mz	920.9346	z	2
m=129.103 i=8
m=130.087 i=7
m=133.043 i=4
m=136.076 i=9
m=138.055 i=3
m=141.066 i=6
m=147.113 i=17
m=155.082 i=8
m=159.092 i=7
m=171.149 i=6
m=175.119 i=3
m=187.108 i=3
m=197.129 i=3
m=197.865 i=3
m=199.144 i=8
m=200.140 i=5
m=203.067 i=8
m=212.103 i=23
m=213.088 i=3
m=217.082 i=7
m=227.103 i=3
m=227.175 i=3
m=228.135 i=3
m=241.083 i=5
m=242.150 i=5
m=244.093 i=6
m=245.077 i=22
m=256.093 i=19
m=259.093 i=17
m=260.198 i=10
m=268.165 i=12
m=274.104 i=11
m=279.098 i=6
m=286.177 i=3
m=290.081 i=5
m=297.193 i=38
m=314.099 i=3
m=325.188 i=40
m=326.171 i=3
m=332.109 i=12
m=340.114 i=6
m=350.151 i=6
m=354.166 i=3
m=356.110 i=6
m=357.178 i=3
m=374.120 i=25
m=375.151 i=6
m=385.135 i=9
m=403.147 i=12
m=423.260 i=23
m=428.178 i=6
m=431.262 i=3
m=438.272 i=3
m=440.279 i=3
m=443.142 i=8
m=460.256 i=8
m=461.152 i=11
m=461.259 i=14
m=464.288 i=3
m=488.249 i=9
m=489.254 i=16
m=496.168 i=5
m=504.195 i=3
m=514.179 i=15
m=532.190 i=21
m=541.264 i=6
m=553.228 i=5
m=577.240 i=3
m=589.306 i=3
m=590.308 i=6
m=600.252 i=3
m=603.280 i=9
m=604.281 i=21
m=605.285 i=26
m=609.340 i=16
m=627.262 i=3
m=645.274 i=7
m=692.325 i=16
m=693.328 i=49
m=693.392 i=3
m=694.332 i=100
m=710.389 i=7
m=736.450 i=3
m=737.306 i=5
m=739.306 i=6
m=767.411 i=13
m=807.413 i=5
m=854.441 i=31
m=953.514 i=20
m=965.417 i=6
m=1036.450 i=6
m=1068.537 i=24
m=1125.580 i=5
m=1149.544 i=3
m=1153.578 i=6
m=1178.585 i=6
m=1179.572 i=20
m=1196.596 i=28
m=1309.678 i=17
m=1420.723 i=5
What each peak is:
- 129.103: y1-H2O
- 130.087: y1-NH3
- 136.076: imm Y
- 141.066: b2-H2O
- 147.113: y1
- 159.092: imm W
- 256.093: b3-H2O
- 260.198: y2
- 274.104: b3
- 314.099: SDE-H2O internal
- 332.109: SDE internal
- 356.110: DEE-H2O internal
- 357.178: IQD internal
- 374.120: DEE internal
- 375.151: a4
- 385.135: b4-H2O
- 403.147: b4
- 423.260: y3
- 461.152: SDEE internal
- 504.195: a5
- 514.179: b5-H2O
- 532.190: b5
- 609.340: y4
- 627.262: b6-H2O
- 645.274: b6
- 710.389: y5
- 767.411: y6
- 854.441: y7
- 953.514: y8
- 1068.537: y9
- 1178.585: y10-H2O
- 1179.572: y10-NH3
- 1196.596: y10
- 1309.678: y11
- 1420.723: y12-H2O
Interpretation: ASDEEIQDVSGTWYLK
Assignment confidence: 99%
Other contenders: -
Modifications: none
Formula: C81H121N19O30
Monoisotopic mass: 1839.8527 Da
Error: +1.1 ppm
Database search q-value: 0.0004
Cleavage: one end was not made by the enzyme
Order taken from the database: A1-D3

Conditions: The sample was prepared from Homo sapiens. The study asks whether elexacaftor/tezacaftor/ivacaftor (ETI) modulator therapy shifts the cystic fibrosis sputum proteome toward health. Sputum from people with cystic fibrosis was sampled before and after starting ETI and compared with sputum from healthy volunteers and with repeat samples from patients not eligible for ETI, using label-free proteomics. The digesting enzyme was trypsin. Instrument of acquisition: Q Exactive HF.